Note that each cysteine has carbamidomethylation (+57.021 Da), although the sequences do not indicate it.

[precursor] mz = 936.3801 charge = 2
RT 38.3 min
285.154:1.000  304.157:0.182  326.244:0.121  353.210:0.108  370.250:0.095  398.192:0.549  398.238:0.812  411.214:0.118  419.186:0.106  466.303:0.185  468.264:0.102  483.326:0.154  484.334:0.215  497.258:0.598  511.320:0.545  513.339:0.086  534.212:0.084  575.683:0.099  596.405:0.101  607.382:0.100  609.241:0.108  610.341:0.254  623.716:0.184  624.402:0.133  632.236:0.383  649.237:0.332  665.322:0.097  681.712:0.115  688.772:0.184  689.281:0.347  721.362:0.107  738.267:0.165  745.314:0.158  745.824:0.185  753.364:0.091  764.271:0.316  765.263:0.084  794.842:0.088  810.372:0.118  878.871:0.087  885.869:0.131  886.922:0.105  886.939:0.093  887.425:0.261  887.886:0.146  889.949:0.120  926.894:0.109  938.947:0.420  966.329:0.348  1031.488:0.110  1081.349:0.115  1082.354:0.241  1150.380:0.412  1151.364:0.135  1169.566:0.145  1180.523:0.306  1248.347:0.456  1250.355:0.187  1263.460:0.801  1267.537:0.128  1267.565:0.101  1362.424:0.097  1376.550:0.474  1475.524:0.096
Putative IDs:
* GQVIIIS(+79.97)DSDDDDDER [99%]
Modifications: phosphorylation on S7
Chemical formula: C71H115N20O37P
Explained intensity: 49%
Backbone bonds with an ion: 11 of 15
Protein: Probable helicase senataxin (SETX, Q7Z333)
Residues: 1011-1026
Species: Homo sapiens
Marked peaks: 285.154 (b3+); 304.157 (y2+); 326.244 (int VII); 398.238 (b4+); 419.186 (y3+); 483.326 (a5+); 511.320 (b5+); 534.212 (y4+); 575.683 (y10-H3PO4++); 596.405 (a6+); 607.382 (b6-NH3+); 624.402 (b6+); 632.236 (y11-H3PO4++); 649.237 (y5+); 688.772 (y12-H3PO4++); 745.314 (y13-H3PO4++); 764.271 (y6+); 794.842 (y14-H3PO4++); 966.329 (y8+); 1081.349 (y9+); 1150.380 (y10-H3PO4+); 1248.347 (y10+); 1263.460 (y11-H3PO4+)

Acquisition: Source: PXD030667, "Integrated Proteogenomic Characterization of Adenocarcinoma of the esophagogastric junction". Sample source (organism): Homo sapiens. Cleavage enzyme: trypsin. Tandem mass spectra were obtained on autoflex.